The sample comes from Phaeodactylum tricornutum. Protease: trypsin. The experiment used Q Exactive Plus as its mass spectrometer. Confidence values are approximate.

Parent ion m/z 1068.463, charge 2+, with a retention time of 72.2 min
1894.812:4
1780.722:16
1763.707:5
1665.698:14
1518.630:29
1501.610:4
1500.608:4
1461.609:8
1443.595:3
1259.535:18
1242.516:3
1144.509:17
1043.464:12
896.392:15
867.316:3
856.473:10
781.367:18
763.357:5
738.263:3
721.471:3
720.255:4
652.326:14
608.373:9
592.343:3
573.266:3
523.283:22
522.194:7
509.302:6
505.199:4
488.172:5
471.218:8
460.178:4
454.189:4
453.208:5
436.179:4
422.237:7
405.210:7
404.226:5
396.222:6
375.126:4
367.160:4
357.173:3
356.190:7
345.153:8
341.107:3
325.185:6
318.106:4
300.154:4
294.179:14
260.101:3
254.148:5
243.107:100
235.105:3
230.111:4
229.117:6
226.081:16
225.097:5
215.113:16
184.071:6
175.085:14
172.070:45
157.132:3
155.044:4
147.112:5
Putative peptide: NGAIDFGW[Oxidation]DTFDEETQFK (confidence 90%)
Molecular formula: C96H130N22O34; Calculated monoisotopic mass: 2134.9120 Da; Matched intensity: 80%; Cleavages seen: 16 of 17; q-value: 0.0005; Neutral mass: 2134.911 Da
Peak annotations:
1894.812:4 = unknown
1780.722:16 = y14
1763.707:5 = y14-NH3
1665.698:14 = y13
1518.630:29 = y12
1501.610:4 = y12-NH3
1500.608:4 = y12-H2O
1461.609:8 = y11
1443.595:3 = y11-H2O
1259.535:18 = y10
1242.516:3 = y10-NH3
1144.509:17 = y9
1043.464:12 = y8
896.392:15 = y7
867.316:3 = unknown
856.473:10 = unknown
781.367:18 = y6
763.357:5 = y6-H2O
738.263:3 = unknown
721.471:3 = unknown
720.255:4 = unknown
652.326:14 = y5
608.373:9 = unknown
592.343:3 = unknown
573.266:3 = unknown
523.283:22 = y4
522.194:7 = int(DFGW[Oxidation])
509.302:6 = unknown
505.199:4 = unknown
488.172:5 = unknown
471.218:8 = b5
460.178:4 = unknown
454.189:4 = b5-NH3
453.208:5 = b5-H2O
436.179:4 = unknown
422.237:7 = y3
405.210:7 = y3-NH3
404.226:5 = y3-H2O
396.222:6 = unknown
375.126:4 = int(GW[Oxidation]D)
367.160:4 = unknown
357.173:3 = int(GAID)
356.190:7 = b4
345.153:8 = unknown
341.107:3 = unknown
325.185:6 = unknown
318.106:4 = int(W[Oxidation]D)
300.154:4 = int(AID)
294.179:14 = y2
260.101:3 = int(GW[Oxidation])
254.148:5 = unknown
243.107:100 = b3
235.105:3 = unknown
230.111:4 = int(TQ)
229.117:6 = int(ID)
226.081:16 = b3-NH3
225.097:5 = b3-H2O
215.113:16 = a3
184.071:6 = unknown
175.085:14 = unknown
172.070:45 = b2
157.132:3 = unknown
155.044:4 = b2-NH3
147.112:5 = y1